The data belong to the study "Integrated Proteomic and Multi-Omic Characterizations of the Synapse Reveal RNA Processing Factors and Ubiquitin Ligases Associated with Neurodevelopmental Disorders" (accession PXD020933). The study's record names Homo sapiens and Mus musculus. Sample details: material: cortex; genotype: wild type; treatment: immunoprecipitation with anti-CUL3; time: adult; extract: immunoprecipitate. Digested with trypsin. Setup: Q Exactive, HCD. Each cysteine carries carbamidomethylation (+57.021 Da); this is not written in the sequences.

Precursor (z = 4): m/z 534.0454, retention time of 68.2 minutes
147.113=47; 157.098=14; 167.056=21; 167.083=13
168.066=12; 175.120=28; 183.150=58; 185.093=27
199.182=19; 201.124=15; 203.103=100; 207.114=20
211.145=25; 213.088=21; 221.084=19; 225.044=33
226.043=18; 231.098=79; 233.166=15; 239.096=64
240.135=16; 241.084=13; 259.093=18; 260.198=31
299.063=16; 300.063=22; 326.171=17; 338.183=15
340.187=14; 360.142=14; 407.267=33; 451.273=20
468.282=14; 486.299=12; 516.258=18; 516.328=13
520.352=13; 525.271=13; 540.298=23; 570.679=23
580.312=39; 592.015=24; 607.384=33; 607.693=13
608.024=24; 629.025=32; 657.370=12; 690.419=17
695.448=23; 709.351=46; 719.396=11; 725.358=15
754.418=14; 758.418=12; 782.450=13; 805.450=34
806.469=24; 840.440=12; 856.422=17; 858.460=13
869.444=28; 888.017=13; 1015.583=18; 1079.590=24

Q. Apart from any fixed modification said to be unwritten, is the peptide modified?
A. Yes, the peptide carries oxidation on M13.

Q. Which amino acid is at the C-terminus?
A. Lysine, symbol K.

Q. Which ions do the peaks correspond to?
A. y1 +K (147.11) | y2 +L (260.20) | y3 +F (407.27) | y4 +L (520.35) | y5 +S (607.38) | y6 +M(+15.99) (754.42) | y7 +D (869.44) | y9 +PL (1079.59) | y9^2 (540.30) | y13^2 (782.45) | y15^3 +PI (592.02) | b2 +TE (231.10) | b3 +E (360.14) | y6-CH4SO (690.42) | y7-CH4SO (805.45) | y9-CH4SO (1015.58) | b2-H2O (213.09) | a2 (203.10) | internal PLD (326.17) | internal EPI (340.19) | internal PIEK (468.28) | internal PIEKKV (695.45)

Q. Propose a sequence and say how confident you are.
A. TEEPIEKKVPLDM(+15.99)SLFLK
Assignment confidence: confident, 99%

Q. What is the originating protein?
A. Unconventional myosin-Va (Myo5a, Q99104, Mus musculus), residues 1140 to 1157.

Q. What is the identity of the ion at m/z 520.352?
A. The annotation at m/z 520.352 is y4, which stands for the last 4 residues (LFLK), charge 1+.

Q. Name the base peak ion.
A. m/z 203.103 represents a2, namely the first 2 residues (TE), charge 1+, minus CO.

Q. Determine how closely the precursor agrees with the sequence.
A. The error is +4.0 ppm, given a calculated m/z of 534.0433.